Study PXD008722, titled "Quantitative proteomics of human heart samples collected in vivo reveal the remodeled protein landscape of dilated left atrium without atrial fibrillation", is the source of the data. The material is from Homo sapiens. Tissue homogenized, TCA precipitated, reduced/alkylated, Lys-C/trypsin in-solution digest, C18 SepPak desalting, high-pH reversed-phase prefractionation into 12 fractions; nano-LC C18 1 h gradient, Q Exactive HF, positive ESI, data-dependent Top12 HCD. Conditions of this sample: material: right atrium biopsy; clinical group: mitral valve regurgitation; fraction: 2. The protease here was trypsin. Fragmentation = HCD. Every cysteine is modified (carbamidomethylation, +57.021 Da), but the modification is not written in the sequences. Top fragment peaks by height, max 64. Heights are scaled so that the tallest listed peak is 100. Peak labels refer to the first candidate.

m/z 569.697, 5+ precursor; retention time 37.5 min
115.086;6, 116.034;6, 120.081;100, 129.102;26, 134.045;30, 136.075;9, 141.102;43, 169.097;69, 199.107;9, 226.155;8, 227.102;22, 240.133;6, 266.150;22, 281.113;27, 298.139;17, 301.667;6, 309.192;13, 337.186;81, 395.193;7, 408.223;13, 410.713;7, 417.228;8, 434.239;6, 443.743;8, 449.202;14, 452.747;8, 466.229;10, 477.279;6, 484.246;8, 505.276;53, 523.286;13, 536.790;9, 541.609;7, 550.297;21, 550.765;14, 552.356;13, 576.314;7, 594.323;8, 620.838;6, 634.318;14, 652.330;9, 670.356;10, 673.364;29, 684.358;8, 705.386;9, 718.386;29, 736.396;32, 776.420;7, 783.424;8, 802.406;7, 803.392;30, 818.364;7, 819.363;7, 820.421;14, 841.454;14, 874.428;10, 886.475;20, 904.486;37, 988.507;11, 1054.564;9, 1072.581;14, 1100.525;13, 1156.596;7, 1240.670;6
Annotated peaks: 116.034: y1-H2O, 120.081: immonium F, 134.045: y1, 141.102: int PA-CO, 169.097: int PA, 199.107: int PE-CO, 226.155: int KP, 227.102: int PE, 240.133: b5-H2O^2+, 266.150: int PAP, 281.113: y2, 298.139: int APE, 337.186: int PAPA, 395.193: int PAPE, 408.223: b9-H2O^2+, 417.228: b9^2+, 434.239: int PAPAP, 443.743: b10-H2O^2+, 449.202: y4, 452.747: b10^2+, 466.229: int PAPEA, 505.276: int PAPAPA, 523.286: int PEAPK, 536.790: b12^2+, 550.297: b6-H2O, 550.765: y10^2+, 576.314: b13-H2O^2+, 620.838: b14^2+, 652.330: int PEAPKE, 670.356: int PKEPAF, 718.386: b8-H2O, 736.396: b8, 803.392: y7, 874.428: y8, 886.475: b10-H2O, 904.486: b10, 1054.564: b12-H2O, 1072.581: b12, 1100.525: y10, 1240.670: b14
Top candidate: EAAKPAPAPAPAPAPAPAPAPEAPKEPAFD (fairly high)
Formula: C131H198N32O39; Calculated monoisotopic mass: 2843.4494 Da; Matched intensity: 77%; Backbone bonds with an ion: 11 of 29; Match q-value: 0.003; From protein: Myosin light chain 4 (MYL4, P12829); Location: 11-40; Organism: Homo sapiens; Neutral mass: 2843.449 Da; Termini: one end was not made by the enzyme